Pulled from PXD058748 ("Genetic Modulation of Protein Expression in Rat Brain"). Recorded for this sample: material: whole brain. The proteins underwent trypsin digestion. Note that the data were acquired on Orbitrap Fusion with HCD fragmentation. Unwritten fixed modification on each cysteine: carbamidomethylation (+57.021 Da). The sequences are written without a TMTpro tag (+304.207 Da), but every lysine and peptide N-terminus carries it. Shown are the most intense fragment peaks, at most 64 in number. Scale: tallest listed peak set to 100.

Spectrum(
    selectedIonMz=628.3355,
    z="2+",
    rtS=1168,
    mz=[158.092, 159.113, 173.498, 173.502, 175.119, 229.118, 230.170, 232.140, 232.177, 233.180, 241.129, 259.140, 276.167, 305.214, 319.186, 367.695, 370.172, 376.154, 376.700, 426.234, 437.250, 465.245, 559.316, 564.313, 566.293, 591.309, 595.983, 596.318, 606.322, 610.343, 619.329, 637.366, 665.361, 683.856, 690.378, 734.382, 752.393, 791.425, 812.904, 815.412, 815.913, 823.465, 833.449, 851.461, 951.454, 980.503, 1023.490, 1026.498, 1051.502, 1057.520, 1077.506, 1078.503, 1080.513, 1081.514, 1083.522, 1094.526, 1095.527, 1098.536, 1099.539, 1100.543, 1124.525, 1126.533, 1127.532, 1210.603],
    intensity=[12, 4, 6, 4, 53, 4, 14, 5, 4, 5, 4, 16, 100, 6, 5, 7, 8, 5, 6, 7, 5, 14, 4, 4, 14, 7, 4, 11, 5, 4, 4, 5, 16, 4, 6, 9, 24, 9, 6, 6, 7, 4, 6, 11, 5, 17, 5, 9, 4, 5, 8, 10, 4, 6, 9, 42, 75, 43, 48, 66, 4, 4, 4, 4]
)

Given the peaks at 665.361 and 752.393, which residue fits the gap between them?
gap=87.032; residue=serine (S); residue mass=87.032

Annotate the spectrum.
175.119 → y1
276.167 → y2
591.309 → y5
690.378 → y6
791.425 → y7
465.245 → b1
566.293 → b2
665.361 → b3
752.393 → b4
851.461 → b5
980.503 → b6
158.092 → y1-NH3
259.140 → y2-NH3
734.382 → b4-H2O
833.449 → b5-H2O
437.250 → a1
637.366 → a3
823.465 → a5
619.329 → precursor-H2O^2
305.214 → tag ion

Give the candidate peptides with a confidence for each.
CTVSVETR
Match probability: 99%